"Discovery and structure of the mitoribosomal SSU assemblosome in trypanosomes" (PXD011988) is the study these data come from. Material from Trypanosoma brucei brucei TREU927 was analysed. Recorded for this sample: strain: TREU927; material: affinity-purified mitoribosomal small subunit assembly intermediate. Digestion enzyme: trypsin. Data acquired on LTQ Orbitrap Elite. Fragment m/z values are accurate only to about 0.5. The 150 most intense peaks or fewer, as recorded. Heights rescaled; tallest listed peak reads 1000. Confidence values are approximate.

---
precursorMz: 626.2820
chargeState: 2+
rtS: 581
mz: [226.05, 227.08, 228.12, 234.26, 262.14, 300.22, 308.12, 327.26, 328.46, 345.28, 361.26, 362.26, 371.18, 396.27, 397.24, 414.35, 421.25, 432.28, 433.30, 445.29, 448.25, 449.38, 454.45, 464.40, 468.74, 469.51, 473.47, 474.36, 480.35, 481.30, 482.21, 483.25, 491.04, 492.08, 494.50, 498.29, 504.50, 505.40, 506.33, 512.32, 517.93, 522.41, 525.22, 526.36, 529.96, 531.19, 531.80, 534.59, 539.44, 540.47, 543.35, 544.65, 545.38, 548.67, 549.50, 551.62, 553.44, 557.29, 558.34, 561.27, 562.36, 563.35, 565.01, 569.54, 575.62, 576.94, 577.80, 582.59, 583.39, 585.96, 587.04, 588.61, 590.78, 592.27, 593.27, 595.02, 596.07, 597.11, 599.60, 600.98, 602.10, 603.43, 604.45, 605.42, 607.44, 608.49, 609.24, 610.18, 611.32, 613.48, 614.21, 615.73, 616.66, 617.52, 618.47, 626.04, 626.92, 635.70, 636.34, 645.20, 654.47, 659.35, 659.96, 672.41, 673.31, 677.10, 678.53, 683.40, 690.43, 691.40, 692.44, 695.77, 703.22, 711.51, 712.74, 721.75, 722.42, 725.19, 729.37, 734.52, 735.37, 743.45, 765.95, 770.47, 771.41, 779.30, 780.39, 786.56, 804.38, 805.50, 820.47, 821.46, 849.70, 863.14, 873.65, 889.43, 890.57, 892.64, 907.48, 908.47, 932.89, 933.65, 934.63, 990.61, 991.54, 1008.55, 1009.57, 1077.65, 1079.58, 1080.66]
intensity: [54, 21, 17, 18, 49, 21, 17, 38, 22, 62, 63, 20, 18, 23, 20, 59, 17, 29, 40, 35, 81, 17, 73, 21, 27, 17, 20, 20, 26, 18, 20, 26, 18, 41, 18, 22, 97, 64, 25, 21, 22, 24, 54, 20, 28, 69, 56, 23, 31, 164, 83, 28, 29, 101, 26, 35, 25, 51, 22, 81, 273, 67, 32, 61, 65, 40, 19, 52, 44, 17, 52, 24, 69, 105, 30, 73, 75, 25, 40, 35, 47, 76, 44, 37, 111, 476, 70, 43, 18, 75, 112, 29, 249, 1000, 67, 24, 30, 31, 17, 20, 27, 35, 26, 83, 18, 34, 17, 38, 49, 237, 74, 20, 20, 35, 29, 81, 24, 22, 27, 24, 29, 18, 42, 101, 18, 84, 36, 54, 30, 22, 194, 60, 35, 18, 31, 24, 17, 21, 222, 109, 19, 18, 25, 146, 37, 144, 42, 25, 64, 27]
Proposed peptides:
  ATATSEEGGSWR	high
Molecular formula: C51H78N16O21 | Theoretical neutral mass: 1250.5527 Da | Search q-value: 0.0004 | From protein: RanBP2-type domain-containing protein (30M24.105, Q586T3) | Protein's organism: Trypanosoma brucei | Observed mass: 1250.549 Da | Order not fixed by the main ion series: A1-T2, W11-R12
Labelled peaks: p-H2O^2+ = 617.52 | y5 = 562.36 | y6 = 691.40 | y8 = 907.48 | y7 = 820.47 | y10^2+ = 540.47 | y9 = 1008.55 | y8 M+1 = 908.47 | b6-H2O = 543.35 | b7-H2O = 672.41 | b6 = 561.27 | y3 = 448.25 | y6 M+1 = 692.44 | y5 M+1 = 563.35 | y10 = 1079.58 | y2 = 361.26 | b4 = 345.28 | y7 M+1 = 821.46 | b5-H2O = 414.35 | b7 = 690.43 | y9 M+1 = 1009.57 | b4-H2O = 327.26 | b9 = 804.38 | b5 = 432.28 | b8-H2O = 729.37 | y10 M+1 = 1080.66 | y8-H2O = 889.43 | y2 M+1 = 362.26 | y3 M+1 = 449.38 | y8-H2O M+1 = 890.57